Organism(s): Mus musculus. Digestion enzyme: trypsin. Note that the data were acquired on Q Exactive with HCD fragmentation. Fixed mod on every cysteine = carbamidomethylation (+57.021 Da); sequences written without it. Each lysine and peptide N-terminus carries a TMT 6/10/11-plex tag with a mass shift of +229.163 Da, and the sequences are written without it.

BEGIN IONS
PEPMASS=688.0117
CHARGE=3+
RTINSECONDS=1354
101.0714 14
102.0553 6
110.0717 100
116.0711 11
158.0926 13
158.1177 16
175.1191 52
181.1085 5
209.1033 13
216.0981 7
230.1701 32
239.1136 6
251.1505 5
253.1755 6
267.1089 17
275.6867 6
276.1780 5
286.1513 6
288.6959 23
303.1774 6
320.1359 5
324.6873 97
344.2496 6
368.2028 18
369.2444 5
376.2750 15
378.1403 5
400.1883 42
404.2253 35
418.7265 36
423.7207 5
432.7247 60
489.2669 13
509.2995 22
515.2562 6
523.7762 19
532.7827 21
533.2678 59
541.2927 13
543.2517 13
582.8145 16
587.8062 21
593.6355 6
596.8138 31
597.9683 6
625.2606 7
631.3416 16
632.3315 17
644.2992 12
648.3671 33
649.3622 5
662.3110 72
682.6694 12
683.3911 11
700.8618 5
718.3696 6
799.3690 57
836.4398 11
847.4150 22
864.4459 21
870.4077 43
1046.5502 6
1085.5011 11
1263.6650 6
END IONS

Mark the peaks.
y1 +R 175.1191, y2 +Q 303.1774, y3 +T 404.2253, y4 +E 533.2678, y5 +E 662.3110, y6 +H 799.3690, y6++ 400.1883, y7 +A 870.4077, y9 +SQ 1085.5011, y9++ 543.2517, b3 +RFD 648.3671, b3++ 324.6873, b4++ +S 368.2028, b5 +E 864.4459, b5++ 432.7247, b6++ +L 489.2669, b7++ +S 532.7827, b8++ +Q 596.8138, b9 +A 1263.6650, b9++ 632.3315, b10++ +H 700.8618, y1-NH3 158.0926, y2-NH3 286.1513, y4-H2O 515.2562, y5-H2O 644.2992, b3-NH3 631.3416, b4-NH3 718.3696, b5-NH3 847.4150, b5-H2O++ 423.7207, b7-H2O 1046.5502, b7-H2O++ 523.7762, b8-H2O++ 587.8062, internal AH-CO 181.1085, internal AH 209.1033, internal SQ 216.0981, internal HE-CO 239.1136, internal HE 267.1089, immonium Q 101.0714, immonium E 102.0553, immonium H 110.0717, intact tag 230.1701

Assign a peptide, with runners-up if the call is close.
RFDSELSQAHEETQR, 99%

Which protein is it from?
Unconventional myosin-XVIIIa (Myo18a, Q9JMH9), residues 1458 to 1472.